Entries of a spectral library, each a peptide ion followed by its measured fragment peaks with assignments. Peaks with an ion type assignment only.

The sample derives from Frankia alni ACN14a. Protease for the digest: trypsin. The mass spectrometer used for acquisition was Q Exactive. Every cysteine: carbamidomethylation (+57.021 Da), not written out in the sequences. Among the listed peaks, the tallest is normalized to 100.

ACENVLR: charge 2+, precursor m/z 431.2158
[
	peak 72.081 8.06 "immonium V"
	peak 86.097 13.60 "immonium L/I"
	peak 102.055 8.84 "immonium E"
	peak 133.043 17.14 "immonium C(cam)"
	peak 158.093 5.14 "y1-NH3"
	peak 175.119 46.44 "y1"
	peak 204.080 32.35 "a2"
	peak 232.075 39.53 "b2"
	peak 244.094 4.64 "EN internal"
	peak 262.086 10.06 "CE-CO internal"
	peak 271.175 6.62 "y2-NH3"
	peak 288.203 24.55 "y2"
	peak 290.080 9.69 "CE internal"
	peak 343.161 6.51 "ENV internal"
	peak 386.692 14.50 "y6-H2O++"
	peak 387.189 9.89 "y6-NH3++"
	peak 387.272 13.51 "y3"
	peak 395.697 20.20 "y6++"
	peak 484.290 6.26 "y4-NH3"
	peak 501.315 58.98 "y4"
	peak 612.347 11.30 "y5-H2O"
	peak 630.358 100.00 "y5"
]
ID confidence: confident, 99%

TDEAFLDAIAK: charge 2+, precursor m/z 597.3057
[
	peak 86.097 37.01 "immonium L/I"
	peak 102.056 10.58 "immonium E"
	peak 120.081 44.48 "immonium F"
	peak 129.102 9.22 "y1-H2O"
	peak 147.113 9.60 "y1"
	peak 189.087 45.65 "a2"
	peak 199.071 8.44 "b2-H2O"
	peak 201.087 8.73 "EA internal"
	peak 217.082 100.00 "b2"
	peak 218.150 24.58 "y2"
	peak 233.165 24.65 "FL-CO internal"
	peak 245.077 18.60 "DE internal"
	peak 261.160 22.46 "FL internal"
	peak 300.155 13.87 "LDA internal"
	peak 316.114 13.33 "DEA internal"
	peak 328.113 10.31 "b3-H2O"
	peak 331.234 12.84 "y3"
	peak 346.125 32.81 "b3"
	peak 376.189 7.48 "FLD internal"
	peak 402.273 17.30 "y4"
	peak 417.163 9.77 "b4"
	peak 447.225 16.06 "AFLD internal"
	peak 517.298 25.54 "y5"
	peak 630.384 33.52 "y6"
	peak 777.451 46.36 "y7"
	peak 848.488 29.66 "y8"
	peak 977.533 20.06 "y9"
]
ID confidence: confident, 99%